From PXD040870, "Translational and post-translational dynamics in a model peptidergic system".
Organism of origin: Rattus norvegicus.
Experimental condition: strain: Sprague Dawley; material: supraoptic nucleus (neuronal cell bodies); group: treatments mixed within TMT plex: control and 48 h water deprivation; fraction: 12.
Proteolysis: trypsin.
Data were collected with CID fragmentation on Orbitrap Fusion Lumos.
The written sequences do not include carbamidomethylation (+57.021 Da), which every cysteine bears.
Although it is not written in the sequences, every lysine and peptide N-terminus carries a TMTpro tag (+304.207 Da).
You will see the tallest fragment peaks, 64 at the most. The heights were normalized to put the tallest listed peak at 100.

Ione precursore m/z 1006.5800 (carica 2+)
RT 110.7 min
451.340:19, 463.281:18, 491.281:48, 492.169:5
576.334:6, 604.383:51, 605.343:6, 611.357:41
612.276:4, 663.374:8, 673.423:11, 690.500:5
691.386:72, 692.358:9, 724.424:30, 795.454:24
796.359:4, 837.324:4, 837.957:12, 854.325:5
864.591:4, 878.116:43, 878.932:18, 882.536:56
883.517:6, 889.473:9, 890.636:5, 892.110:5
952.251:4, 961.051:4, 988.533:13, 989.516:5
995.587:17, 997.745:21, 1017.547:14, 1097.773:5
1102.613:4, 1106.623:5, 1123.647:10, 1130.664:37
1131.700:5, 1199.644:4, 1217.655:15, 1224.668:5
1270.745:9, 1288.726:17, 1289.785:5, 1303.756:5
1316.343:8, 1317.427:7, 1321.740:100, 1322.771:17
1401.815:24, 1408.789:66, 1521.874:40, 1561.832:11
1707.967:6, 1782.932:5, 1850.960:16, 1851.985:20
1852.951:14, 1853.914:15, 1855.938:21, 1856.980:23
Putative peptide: WLSPTQLSALCK, 0.99
Mods: only the fixed ones | Precursor error: +1.6 ppm | Intensity explained: 65% | Cleavages seen: 11 of 11 | Observed mass: 2011.145 Da | Residues the ladder does not order: none
Peak labels:
y2	611.36
y3	724.42
y4	795.45
y5	882.54
y6	995.59
y7	1123.65
y8	1224.67
y9	1321.74
y10	1408.79
y11	1521.87
b1	491.28
b2	604.38
b3	691.39
b6	1017.55
b7	1130.66
b8	1217.66
b9	1288.73
b10	1401.82
b11	1561.83
y7-NH3	1106.62
y9-H2O	1303.76
b3-H2O	673.42
b8-H2O	1199.64
b9-H2O	1270.75
a1	463.28